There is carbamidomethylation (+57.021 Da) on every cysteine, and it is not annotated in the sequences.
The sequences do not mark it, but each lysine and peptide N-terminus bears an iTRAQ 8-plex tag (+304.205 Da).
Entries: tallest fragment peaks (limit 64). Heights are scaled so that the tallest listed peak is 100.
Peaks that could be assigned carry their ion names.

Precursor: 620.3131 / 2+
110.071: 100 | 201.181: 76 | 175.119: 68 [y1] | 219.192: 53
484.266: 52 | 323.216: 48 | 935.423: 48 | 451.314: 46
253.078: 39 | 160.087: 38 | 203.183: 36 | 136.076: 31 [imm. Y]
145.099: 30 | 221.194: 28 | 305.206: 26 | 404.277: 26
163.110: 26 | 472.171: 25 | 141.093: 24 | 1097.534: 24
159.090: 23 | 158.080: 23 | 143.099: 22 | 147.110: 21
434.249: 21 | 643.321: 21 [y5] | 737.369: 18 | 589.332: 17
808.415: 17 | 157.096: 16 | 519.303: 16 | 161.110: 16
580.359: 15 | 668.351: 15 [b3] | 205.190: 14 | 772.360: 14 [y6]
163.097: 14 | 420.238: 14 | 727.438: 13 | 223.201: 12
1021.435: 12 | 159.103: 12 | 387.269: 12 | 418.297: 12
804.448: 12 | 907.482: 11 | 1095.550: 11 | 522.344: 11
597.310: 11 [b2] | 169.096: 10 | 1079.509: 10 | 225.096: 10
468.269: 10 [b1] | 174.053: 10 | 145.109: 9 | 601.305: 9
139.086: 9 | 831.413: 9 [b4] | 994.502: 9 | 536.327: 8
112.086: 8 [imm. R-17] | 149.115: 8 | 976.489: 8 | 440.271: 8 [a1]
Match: YEAYFSR
Confidence: likely

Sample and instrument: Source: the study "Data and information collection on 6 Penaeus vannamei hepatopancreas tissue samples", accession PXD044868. The origin of the sample is Penaeus vannamei. Conditions of this sample: material: hepatopancreas; treatment: white spot syndrome virus infection; time: 12 h post infection. The digesting enzyme was trypsin. Note that the instrument was Q Exactive HF.